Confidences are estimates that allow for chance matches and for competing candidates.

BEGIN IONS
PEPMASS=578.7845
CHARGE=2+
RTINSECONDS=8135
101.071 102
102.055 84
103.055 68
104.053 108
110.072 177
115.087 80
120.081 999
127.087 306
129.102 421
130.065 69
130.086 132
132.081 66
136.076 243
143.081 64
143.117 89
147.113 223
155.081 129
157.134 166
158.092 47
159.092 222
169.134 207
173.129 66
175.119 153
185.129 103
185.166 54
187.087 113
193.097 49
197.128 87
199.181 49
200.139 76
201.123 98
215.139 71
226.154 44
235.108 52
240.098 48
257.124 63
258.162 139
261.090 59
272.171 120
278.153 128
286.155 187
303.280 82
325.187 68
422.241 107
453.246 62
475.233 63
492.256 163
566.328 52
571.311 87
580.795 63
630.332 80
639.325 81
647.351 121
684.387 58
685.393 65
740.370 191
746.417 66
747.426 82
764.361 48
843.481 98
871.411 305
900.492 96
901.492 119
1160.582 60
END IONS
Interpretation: VWMTFPYGR 99%
Mods: none | Monoisotopic mass: 1155.5535 Da | Mass error: +0.8 ppm | Intensity explained: 36% | From protein: Vacuolar protein sorting-associated protein 8 homolog (VPS8, Q8N3P4) | Organism: Homo sapiens | Residues the ladder does not order: V1-W2, P6-G8
Fragment annotation: 104.053 (Imm-M) | 120.081 (Imm-F) | 136.076 (Imm-Y) | 158.092 (y1-NH3) | 159.092 (Imm-W) | 175.119 (y1) | 258.162 (a2) | 286.155 (b2) | 475.233 (y4-NH3) | 492.256 (y4) | 639.325 (y5) | 740.370 (y6) | 871.411 (y7)
Another precursor seems to contribute: IAKEEIFGPVQQIMK, 3+, precursor 577.66. Ions: 147.113 (y1) | 185.129 (b2) | 278.153 (y2) | 571.311 (b5) | 647.351 (y5) | 746.417 (y6) | 843.481 (y7) | 900.492 (y8)

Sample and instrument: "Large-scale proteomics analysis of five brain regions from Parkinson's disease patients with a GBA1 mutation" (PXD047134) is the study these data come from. Organism(s): Homo sapiens. The sample: material: brain tissue; clinical group: idiopathic Parkinson's disease. Digestion protease: trypsin. These are HCD spectra acquired on Q Exactive HF.